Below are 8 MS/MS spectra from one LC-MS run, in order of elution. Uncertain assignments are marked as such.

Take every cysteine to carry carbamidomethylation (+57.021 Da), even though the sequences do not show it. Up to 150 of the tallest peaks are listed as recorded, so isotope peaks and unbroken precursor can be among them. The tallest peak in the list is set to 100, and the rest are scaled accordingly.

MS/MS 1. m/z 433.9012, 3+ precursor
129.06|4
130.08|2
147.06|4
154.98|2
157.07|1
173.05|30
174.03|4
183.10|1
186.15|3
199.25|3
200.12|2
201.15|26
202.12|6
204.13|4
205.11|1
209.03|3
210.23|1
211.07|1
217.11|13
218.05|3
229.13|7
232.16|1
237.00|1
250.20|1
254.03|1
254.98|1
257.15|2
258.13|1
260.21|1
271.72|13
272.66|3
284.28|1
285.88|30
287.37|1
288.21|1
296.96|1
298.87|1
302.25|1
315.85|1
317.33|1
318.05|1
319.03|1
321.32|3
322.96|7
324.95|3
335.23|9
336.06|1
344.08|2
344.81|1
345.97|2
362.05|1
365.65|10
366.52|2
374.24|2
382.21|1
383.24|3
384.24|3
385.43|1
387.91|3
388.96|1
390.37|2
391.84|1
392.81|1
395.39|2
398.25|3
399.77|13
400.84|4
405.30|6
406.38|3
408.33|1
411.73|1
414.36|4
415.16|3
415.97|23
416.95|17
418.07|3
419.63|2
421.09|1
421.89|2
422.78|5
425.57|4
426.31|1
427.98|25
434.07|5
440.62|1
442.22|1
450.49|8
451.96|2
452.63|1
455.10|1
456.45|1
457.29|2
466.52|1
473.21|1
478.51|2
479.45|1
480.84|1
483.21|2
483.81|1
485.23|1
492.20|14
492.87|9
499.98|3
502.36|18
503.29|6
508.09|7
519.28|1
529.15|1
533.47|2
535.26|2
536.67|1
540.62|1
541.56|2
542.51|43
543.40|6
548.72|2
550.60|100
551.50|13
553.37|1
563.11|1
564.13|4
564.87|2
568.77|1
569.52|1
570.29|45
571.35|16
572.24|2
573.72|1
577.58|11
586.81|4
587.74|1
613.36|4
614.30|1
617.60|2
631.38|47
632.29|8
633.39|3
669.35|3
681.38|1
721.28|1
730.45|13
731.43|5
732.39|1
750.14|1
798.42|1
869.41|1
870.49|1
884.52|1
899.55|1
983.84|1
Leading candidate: REFHVEANIGK (near certain, 99%)
Explained intensity: 38% | Measured neutral mass: 1298.682 Da
Labelled peaks:
ion	m/z
y1	147.06
y2	204.13
y5	502.36
y6	631.38
y7	730.45
y7(2+)	365.65
b3(2+)	217.11
b4	570.29
b4(2+)	285.88
b5	669.35
b5(2+)	335.23
b6(2+)	399.77
b8(2+)	492.20
b10(2+)	577.58
y2-H2O	186.15
y6-H2O	613.36
a3	405.30
parent-H2O(3+)	427.98
y5 13C	503.29
b4 13C	571.35
y6-H2O 13C	614.30
y6 13C	632.29
y7 13C	731.43

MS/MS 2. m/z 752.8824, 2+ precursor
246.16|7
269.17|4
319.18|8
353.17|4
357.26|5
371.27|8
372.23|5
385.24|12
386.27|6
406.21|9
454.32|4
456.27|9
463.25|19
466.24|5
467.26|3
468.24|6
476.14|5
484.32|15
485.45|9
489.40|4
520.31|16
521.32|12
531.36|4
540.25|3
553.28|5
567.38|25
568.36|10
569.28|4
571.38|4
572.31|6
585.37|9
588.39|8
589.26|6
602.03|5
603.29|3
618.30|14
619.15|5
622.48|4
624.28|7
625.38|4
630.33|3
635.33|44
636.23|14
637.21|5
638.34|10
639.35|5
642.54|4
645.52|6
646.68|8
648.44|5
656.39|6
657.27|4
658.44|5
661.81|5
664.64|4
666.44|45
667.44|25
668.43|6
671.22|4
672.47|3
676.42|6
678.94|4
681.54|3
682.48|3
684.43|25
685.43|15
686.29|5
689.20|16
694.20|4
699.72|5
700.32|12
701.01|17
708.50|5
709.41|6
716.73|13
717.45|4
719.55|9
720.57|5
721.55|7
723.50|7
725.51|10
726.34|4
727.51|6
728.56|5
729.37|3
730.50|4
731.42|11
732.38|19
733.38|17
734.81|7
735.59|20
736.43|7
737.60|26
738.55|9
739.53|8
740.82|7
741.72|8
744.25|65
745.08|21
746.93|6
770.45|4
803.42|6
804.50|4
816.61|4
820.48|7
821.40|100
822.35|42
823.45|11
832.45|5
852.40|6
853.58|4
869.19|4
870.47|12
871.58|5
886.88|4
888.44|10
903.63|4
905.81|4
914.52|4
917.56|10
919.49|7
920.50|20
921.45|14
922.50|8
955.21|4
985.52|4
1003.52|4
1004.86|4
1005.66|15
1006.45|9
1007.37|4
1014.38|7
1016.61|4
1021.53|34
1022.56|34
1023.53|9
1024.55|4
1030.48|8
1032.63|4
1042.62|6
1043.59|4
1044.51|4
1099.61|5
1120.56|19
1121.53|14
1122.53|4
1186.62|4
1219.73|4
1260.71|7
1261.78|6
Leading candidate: ITAVVTVADN(deam)GGSSGR (near certain, 98%)
Explained intensity: 50% | Measured neutral mass: 1503.750 Da
Labelled peaks:
ion	m/z
y3	319.18
y4	406.21
y5	463.25
y6	520.31
y7	635.33
y9	821.40
y10	920.50
y11	1021.53
y12	1120.56
y13	1219.73
b4	385.24
b5	484.32
b6	585.37
b7	684.43
b9	870.47
b10	985.52
b11	1042.62
b12	1099.61
b13	1186.62
y7-NH3	618.30
y8-H2O	732.38
y9-H2O	803.42
y11-H2O	1003.52
b6-H2O	567.38
b7-H2O	666.44
b8-H2O	737.60
a4	357.26
a5	456.27
parent-H2O(2+)	744.25
b6-H2O 13C	568.36
y7-NH3 13C	619.15
y7 13C	636.23
b7-H2O 13C	667.44
b7 13C	685.43
b8-H2O 13C	738.55
y9 13C	822.35
b9 13C	871.58
y10 13C	921.45
b11 13C	1043.59
y12 13C	1121.53

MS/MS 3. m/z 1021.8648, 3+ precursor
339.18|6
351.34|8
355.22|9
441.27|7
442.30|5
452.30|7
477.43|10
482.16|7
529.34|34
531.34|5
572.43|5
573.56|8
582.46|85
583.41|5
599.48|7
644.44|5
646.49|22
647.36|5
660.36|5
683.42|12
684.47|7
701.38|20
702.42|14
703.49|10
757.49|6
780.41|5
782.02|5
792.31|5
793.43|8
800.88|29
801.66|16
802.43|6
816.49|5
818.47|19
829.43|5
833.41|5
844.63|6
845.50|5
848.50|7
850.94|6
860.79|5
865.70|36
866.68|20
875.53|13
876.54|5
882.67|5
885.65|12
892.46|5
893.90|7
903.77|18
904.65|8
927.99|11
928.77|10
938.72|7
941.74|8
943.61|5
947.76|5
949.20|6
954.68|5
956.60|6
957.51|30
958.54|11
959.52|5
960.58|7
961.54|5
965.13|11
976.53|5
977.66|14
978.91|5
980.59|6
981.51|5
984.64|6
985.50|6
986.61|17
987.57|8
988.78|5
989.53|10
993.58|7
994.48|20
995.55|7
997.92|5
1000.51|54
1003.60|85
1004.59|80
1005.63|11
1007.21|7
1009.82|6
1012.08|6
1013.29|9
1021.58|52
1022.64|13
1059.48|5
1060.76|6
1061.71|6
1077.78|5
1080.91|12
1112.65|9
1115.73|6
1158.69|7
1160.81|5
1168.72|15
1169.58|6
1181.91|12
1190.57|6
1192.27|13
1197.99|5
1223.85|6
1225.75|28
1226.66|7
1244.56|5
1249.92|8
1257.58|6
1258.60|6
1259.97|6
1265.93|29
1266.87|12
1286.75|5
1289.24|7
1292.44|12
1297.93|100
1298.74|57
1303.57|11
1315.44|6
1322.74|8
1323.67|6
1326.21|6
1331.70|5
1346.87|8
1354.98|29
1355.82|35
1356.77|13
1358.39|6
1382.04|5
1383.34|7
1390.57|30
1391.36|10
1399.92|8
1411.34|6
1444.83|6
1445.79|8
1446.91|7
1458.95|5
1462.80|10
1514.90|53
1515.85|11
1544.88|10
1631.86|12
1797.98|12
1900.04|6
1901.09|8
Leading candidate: GIIANPNCTTM(ox)AAMPVLKPLHDEAGLRR picked at isotope +1 (very likely, 90%); alternatively GIIANPNCTTMAAM(ox)PVLKPLHDEAGLRR picked at isotope +1 (long shot, 5%)
The doubt is over which residue is modified.
Explained intensity: 26% | Measured neutral mass: 3062.573 Da (M+1 peak)
Labelled peaks for the first candidate:
ion	m/z
y5	572.43
y6	701.38
y7	816.49
y8(2+)	477.43
y10(2+)	582.46
y11(2+)	646.49
y14(2+)	800.88
y21(2+)	1192.27
y23(2+)	1297.93
y23(3+)	865.70
y24(2+)	1354.98
y24(3+)	903.77
y25(2+)	1390.57
y26(3+)	965.13
b4	355.22
b13	1331.70
b14	1462.80
b18	1900.04
b22(2+)	1181.91
y6-H2O	683.42
b5-NH3	452.30
a13	1303.57
b18 13C	1901.09

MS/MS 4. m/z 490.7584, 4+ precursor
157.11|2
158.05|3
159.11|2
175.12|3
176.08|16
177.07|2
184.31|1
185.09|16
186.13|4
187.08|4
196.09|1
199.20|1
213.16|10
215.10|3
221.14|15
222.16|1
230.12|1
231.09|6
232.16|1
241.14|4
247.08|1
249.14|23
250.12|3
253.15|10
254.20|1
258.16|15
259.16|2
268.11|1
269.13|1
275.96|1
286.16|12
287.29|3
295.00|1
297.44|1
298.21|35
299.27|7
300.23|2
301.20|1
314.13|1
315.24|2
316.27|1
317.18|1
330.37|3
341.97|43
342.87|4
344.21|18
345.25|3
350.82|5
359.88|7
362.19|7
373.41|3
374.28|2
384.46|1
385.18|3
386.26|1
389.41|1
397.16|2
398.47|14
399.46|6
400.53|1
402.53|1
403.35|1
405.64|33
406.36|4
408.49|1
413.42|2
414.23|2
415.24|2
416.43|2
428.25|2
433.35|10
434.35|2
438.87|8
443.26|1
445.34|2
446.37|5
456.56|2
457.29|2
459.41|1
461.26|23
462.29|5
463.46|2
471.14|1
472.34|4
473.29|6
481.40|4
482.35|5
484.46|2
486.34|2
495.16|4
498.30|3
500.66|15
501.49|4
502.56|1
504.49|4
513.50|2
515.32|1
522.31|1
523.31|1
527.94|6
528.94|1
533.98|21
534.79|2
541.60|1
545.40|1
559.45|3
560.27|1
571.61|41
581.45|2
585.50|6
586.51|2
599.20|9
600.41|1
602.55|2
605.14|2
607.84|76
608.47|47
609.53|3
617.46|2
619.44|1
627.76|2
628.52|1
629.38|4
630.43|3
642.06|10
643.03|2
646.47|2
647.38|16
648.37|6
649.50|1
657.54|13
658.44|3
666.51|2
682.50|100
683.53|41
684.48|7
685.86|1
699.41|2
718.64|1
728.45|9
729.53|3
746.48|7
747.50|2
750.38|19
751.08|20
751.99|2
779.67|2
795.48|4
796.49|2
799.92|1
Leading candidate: FTLVWVPEYHNN(deam)GVKR (toss-up, 60%); alternatively FTLVWVPEYHN(deam)NGVKR (long shot, 30%)
The doubt is over which residue is modified.
Measured neutral mass: 1959.004 Da
Labelled peaks for the first candidate:
ion	m/z
y1	175.12
y10(2+)	607.84
y10(3+)	405.64
y11(2+)	657.54
y12(2+)	750.38
y12(3+)	500.66
y13(3+)	533.98
y14(3+)	571.61
b2	249.14
b3	362.19
b4	461.26
b5	647.38
b6	746.48
y2-NH3	286.16
b3-H2O	344.21
b6-H2O	728.45
a2	221.14
b4 13C	462.29
b5 13C	648.37
b6-H2O 13C	729.53
b6 13C	747.50

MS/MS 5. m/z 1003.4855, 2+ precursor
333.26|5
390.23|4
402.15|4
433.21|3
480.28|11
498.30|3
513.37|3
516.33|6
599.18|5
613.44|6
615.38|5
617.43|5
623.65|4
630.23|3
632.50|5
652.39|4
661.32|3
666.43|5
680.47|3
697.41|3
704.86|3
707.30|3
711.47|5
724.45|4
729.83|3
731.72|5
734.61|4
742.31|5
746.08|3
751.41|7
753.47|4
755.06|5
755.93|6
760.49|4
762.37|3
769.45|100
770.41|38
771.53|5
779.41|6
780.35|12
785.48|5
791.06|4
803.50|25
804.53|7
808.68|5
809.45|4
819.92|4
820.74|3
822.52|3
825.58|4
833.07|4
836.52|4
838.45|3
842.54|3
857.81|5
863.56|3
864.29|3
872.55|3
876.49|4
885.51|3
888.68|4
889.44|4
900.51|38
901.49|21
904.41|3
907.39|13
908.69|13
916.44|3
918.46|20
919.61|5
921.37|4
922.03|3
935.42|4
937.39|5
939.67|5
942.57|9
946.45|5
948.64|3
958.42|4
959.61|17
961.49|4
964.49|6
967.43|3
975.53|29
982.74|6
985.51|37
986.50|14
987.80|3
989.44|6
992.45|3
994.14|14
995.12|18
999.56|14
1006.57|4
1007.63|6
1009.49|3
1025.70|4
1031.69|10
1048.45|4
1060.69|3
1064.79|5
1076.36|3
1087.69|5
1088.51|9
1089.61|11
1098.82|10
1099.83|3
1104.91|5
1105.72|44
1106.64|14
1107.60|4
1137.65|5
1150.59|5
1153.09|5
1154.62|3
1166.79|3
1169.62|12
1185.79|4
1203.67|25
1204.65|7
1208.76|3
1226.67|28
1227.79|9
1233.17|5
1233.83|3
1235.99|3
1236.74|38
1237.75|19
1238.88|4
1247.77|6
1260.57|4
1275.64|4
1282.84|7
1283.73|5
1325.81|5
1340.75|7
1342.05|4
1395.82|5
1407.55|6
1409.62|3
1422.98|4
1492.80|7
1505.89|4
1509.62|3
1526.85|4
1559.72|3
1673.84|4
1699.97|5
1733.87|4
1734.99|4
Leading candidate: DYAFNLGGHIN(deam)HSVFWK (near certain, 99%)
Explained intensity: 21% | Measured neutral mass: 2004.956 Da
Labelled peaks:
ion	m/z
y2	333.26
y3	480.28
y5	666.43
y6	803.50
y7	918.46
y8	1031.69
y12	1395.82
b6	724.45
b8	838.45
b9	975.53
b10	1088.51
b11	1203.67
b12	1340.75
b14	1526.85
b15	1673.84
y6-H2O	785.48
y7-H2O	900.51
y9-H2O	1150.59
y13-NH3	1492.80
b6-NH3	707.30
b9-NH3	958.42
a7	753.47
y6 13C	804.53
y7 13C	919.61
b11 13C	1204.65

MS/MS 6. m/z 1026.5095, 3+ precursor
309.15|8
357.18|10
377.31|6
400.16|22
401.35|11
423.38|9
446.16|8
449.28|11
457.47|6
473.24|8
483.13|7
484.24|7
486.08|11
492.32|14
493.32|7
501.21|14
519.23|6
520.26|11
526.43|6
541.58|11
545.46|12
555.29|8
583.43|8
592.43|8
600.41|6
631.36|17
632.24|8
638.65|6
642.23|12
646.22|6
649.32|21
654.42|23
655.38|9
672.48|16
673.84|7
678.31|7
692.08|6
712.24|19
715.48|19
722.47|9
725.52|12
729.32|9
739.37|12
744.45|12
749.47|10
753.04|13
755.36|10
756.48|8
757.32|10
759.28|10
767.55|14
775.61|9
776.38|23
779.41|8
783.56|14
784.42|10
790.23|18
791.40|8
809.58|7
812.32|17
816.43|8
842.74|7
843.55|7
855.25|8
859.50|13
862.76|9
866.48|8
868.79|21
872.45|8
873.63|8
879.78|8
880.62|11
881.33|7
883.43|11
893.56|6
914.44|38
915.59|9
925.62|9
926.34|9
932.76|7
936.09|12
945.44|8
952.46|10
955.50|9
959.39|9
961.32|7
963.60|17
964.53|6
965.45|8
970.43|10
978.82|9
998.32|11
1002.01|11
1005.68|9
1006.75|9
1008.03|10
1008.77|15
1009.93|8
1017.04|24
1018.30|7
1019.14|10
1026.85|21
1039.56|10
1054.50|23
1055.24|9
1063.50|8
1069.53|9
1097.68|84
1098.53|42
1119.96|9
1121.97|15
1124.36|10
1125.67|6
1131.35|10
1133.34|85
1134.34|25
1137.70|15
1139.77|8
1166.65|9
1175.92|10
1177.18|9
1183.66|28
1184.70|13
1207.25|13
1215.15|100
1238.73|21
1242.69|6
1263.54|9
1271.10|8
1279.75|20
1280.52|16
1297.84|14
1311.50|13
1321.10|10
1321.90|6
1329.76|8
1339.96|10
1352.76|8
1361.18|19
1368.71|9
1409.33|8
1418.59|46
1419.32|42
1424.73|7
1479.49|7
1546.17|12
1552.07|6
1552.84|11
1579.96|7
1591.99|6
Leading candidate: LQDYEYASADDLIAAGAEATHGGLVVALDK picked at isotope +1 (very likely, 90%)
Explained intensity: 18% | Measured neutral mass: 3076.507 Da (M+1 peak)
Labelled peaks:
ion	m/z
y4	446.16
y5	545.46
y7	757.32
y10	1008.77
y17	1579.96
y20(2+)	961.32
y23(2+)	1097.68
y24(2+)	1133.34
y28(2+)	1418.59
b3	357.18
b4	520.26
b5	649.32
b6	812.32
b7	883.43
b8	970.43
y10 13C	1009.93

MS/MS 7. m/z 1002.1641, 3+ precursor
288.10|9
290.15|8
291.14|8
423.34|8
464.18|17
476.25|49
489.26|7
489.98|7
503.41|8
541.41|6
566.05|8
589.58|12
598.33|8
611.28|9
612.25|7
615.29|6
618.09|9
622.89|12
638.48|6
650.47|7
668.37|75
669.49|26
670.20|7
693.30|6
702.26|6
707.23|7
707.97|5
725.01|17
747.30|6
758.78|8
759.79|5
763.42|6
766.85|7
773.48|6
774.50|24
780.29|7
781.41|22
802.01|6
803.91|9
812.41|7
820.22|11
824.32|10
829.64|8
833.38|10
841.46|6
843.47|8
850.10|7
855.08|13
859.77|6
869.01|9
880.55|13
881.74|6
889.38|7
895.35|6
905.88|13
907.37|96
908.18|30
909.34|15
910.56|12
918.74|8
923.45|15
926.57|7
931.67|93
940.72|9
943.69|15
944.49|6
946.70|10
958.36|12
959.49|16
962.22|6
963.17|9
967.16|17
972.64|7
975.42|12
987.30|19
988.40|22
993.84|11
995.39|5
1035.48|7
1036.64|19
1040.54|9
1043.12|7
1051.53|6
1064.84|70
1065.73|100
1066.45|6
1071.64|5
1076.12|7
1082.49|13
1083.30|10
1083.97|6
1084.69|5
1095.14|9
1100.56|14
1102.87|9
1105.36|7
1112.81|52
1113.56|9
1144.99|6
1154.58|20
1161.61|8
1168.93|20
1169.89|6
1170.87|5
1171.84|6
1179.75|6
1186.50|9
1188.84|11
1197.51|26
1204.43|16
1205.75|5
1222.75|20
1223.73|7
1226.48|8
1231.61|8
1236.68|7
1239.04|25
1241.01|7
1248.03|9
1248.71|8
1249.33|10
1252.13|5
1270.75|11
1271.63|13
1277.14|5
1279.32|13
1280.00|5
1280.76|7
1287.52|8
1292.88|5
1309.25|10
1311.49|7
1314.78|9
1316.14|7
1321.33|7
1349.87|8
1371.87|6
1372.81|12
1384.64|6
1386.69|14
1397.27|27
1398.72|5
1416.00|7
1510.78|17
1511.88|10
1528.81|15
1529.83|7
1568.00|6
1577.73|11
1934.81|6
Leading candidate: VLPSLGEDSVTLHSMGQVASDVLGFSSDR picked at isotope +1 (toss-up, 50%); alternatively VLPSLGEDSVTLHSMGQ(deam)VASDVLGFSSDR (long shot, 25%)
The extra dalton could be deamidation or an isotope peak.
Measured neutral mass: 3003.470 Da (M+1 peak)
Labelled peaks for the first candidate:
ion	m/z
y2	290.15
y4	464.18
y5	611.28
y6	668.37
y7	781.41
y8	880.55
y10	1082.49
y22(2+)	1154.58
y24(2+)	1248.03
b16(2+)	812.41
b23(2+)	1168.93
b24(2+)	1197.51
b25(2+)	1270.75
y7-H2O	763.42
y6 13C	669.49
y8 13C	881.74
y10 13C	1083.30

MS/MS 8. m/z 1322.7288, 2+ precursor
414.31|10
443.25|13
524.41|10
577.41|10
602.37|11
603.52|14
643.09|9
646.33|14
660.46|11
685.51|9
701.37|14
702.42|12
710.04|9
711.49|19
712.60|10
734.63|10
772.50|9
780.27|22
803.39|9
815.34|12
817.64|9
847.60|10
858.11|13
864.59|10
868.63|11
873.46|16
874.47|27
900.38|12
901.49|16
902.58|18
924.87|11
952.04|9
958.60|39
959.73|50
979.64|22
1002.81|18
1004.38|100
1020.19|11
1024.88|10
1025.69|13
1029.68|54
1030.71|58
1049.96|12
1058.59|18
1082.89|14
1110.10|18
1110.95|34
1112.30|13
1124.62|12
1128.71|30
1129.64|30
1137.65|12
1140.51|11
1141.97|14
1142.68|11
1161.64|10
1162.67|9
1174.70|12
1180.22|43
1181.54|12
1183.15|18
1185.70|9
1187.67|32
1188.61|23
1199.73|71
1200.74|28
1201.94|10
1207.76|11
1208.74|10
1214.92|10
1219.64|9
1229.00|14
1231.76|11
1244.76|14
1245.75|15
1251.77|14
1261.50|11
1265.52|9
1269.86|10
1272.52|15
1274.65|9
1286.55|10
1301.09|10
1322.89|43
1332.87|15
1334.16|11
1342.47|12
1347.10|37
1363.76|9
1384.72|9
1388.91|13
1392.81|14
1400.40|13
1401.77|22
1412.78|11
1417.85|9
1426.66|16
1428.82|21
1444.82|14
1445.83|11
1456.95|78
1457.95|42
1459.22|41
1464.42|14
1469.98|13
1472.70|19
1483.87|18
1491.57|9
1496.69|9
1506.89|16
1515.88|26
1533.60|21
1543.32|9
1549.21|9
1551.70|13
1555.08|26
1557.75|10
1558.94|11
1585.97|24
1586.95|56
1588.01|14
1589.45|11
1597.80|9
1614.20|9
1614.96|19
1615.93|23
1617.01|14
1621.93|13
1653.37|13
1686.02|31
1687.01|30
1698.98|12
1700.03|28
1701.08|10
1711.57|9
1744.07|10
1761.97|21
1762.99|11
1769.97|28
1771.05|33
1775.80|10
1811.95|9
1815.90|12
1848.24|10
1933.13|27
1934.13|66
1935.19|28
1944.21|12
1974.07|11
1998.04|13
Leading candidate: LGDKPTVYALEGSIAVAGSLVQ(deam)WLR (likely, 65%); alternatively LGDKPTVYALEGSIAVAGSLVQWLR picked at isotope +1 (long shot, 25%)
The extra dalton could be deamidation or an isotope peak.
Measured neutral mass: 2643.443 Da
Labelled peaks for the first candidate:
ion	m/z
y4	603.52
y7	902.58
y8	959.73
y9	1030.71
y10	1129.64
y11	1200.74
y15	1586.95
y16	1700.03
y17	1771.05
y18	1934.13
y22(2+)	1180.22
b4	414.31
b7	711.49
b8	874.47
b10	1058.59
b11	1187.67
b12	1244.76
b14	1444.82
b15	1515.88
b16	1614.96
b17	1686.02
b7 13C	712.60
b11 13C	1188.61
y11 13C	1201.94
b14 13C	1445.83
y15 13C	1588.01
b16 13C	1615.93
b17 13C	1687.01
y16 13C	1701.08
y18 13C	1935.19

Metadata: Organism of origin: Cutibacterium granulosum DSM 20700. Proteins were digested with trypsin. Measured on Orbitrap Fusion Lumos (CID). MS2 resolution: low (0.5 m/z tolerance).